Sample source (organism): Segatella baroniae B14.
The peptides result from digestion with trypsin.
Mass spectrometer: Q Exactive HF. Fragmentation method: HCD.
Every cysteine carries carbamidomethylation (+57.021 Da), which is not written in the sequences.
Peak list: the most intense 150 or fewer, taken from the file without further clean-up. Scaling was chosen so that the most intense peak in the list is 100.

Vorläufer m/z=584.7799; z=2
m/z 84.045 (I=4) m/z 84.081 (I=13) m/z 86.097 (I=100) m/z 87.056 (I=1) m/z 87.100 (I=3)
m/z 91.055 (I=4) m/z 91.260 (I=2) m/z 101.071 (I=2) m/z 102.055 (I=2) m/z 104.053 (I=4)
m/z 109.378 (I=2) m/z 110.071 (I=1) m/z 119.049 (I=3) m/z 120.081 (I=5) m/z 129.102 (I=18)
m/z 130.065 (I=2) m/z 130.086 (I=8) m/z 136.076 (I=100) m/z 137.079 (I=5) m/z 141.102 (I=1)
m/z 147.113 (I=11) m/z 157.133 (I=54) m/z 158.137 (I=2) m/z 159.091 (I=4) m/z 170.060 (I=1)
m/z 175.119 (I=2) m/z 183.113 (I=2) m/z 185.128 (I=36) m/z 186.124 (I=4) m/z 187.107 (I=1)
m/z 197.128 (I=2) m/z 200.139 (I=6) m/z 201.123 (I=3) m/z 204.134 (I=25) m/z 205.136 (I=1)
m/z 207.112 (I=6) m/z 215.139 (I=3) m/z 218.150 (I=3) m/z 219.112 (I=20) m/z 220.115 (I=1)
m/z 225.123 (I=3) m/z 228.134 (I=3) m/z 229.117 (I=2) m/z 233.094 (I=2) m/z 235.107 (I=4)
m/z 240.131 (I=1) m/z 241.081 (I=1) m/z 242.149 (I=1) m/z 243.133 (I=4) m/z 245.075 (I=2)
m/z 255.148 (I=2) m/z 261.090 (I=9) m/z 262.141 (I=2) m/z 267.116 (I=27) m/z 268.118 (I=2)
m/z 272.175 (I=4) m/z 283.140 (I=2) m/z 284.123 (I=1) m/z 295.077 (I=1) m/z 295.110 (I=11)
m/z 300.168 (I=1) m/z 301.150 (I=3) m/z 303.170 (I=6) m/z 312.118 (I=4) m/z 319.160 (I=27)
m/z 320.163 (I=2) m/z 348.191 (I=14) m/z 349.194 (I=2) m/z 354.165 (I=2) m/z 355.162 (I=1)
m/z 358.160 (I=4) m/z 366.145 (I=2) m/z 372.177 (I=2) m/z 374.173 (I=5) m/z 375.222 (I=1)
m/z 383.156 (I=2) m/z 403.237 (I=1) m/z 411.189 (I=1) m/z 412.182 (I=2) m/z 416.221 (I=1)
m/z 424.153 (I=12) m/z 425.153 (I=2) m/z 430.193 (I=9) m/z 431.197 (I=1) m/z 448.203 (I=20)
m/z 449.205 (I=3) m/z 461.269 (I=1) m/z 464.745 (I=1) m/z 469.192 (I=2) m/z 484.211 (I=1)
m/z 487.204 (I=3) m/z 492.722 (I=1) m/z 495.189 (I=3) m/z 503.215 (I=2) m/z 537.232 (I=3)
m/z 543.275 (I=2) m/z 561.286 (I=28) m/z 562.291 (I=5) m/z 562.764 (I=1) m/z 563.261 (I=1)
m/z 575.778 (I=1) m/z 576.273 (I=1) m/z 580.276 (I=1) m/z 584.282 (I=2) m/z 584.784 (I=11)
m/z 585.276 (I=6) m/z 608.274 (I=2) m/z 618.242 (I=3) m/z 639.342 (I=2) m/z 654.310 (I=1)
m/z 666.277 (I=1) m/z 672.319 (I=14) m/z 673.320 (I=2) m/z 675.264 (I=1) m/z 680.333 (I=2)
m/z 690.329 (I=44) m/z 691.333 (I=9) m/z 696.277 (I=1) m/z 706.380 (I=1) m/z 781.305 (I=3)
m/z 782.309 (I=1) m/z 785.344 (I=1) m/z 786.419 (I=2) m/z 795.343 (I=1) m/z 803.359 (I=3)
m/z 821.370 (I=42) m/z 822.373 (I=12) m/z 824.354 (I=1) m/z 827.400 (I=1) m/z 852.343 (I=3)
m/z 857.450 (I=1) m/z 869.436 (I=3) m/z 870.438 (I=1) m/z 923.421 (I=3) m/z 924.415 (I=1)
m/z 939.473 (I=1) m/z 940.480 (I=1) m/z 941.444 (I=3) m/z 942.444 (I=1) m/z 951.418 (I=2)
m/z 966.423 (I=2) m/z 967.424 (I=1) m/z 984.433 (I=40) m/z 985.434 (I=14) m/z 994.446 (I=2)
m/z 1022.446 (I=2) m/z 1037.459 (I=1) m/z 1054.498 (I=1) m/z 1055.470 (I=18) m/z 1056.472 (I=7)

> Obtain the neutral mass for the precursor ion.
From (m/z − 1.00728) × 2 we get 1167.545 Da.

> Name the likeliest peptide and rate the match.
{"LAYMELEDGK": "near certain, 99%"}

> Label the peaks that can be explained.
[(136.076, "imm. Y"), (86.097, "imm. L/I"), (157.133, "a2"), (690.329, "y6"), (821.370, "y7"), (984.433, "y8"), (185.128, "b2"), (561.286, "y5"), (267.116, "internal YM-CO"), (319.160, "y3"), (204.134, "y2"), (448.203, "y4"), (1055.470, "y9"), (129.102, "y1-H2O"), (985.434, "y8 isotope"), (672.319, "y6-H2O"), (348.191, "b3"), (84.081, "imm. K-NH3"), (822.373, "y7 isotope"), (424.153, "internal YME"), (295.110, "internal YM"), (147.113, "y1"), (584.784, "parent++"), (691.333, "y6 isotope"), (430.193, "y4-H2O"), (261.090, "internal ME"), (130.086, "y1-NH3"), (1056.472, "y9 isotope"), (207.112, "internal AY-CO"), (137.079, "imm. Y isotope"), (374.173, "internal MEL"), (562.291, "y5 isotope"), (235.107, "internal AY"), (243.133, "internal EL"), (186.124, "y2-H2O"), (358.160, "internal LED"), (104.053, "imm. M"), (84.045, "imm. E-H2O"), (87.100, "imm. L/I isotope"), (301.150, "y3-H2O"), (449.205, "y4 isotope"), (495.189, "internal AYME"), (487.204, "internal ELED"), (225.123, "internal EL-H2O"), (215.139, "internal EL-CO"), (803.359, "y7-H2O"), (320.163, "y3 isotope"), (158.137, "a2 isotope"), (673.320, "y6-H2O isotope"), (102.055, "imm. E"), (503.215, "internal MELE"), (966.423, "y8-H2O"), (233.094, "internal ME-CO"), (354.165, "internal ELE-H2O"), (372.177, "internal ELE"), (1022.446, "b9"), (543.275, "y5-H2O"), (245.075, "internal ED"), (366.145, "internal AYM"), (349.194, "b3 isotope"), (268.118, "internal YM-CO isotope"), (608.274, "b5"), (425.153, "internal YME isotope"), (187.107, "y2-NH3"), (411.189, "y7++"), (492.722, "y8++"), (576.273, "parent-NH3++"), (967.424, "y8-H2O isotope"), (205.136, "y2 isotope"), (575.778, "parent-H2O++"), (1037.459, "y9-H2O"), (484.211, "y8-NH3++"), (580.276, "a5"), (431.197, "y4-H2O isotope")]

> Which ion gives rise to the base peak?
m/z 136.076 is assigned as imm. Y, that is, the immonium ion of tyrosine.

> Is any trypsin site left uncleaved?
No.

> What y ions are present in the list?
y1, y2, y3, y4, y5, y6, y7, y8 and y9.

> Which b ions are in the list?
b2, b3, b5 and b9.